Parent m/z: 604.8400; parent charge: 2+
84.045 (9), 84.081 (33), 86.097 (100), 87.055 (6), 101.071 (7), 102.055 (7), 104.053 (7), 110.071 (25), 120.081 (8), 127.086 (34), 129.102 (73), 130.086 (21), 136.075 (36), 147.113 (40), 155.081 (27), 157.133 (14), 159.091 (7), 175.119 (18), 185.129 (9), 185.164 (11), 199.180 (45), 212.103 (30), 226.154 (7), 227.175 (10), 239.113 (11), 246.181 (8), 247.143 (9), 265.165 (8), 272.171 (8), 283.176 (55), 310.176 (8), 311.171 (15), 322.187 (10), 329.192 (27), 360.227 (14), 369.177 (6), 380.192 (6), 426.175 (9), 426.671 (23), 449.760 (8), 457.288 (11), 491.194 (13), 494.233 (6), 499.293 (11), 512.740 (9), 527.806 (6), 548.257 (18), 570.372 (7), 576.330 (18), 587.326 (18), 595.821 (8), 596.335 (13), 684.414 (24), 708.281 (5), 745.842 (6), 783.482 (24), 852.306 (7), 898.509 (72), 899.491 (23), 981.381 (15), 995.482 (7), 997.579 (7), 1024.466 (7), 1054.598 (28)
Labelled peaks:
84.081: imm K-NH3
86.097: imm L/I
87.055: imm N
127.086: a2
155.081: b2
175.119: y1
212.103: b3
272.171: y2
283.176: a4
311.171: b4
329.192: y3
369.177: int. PGVD
449.760: y8^2
457.288: y4
499.293: y9^2
527.806: y10^2
570.372: y5
576.330: y11^2
684.414: y6
783.482: y7
898.509: y8
997.579: y9
1054.598: y10
Proposed peptides:
#1 GPGVDVNLKGPR (confidence 0.99)
Modifications: none; Chemical formula: C52H89N17O16; Mass error: -1.5 ppm; Matched intensity: 49%; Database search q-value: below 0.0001; Species: Homo sapiens; Order not shown by the fragments: none

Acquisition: Species listed for the study: Homo sapiens and Mus musculus. Digestion was done with trypsin. Acquisition was done on Q Exactive.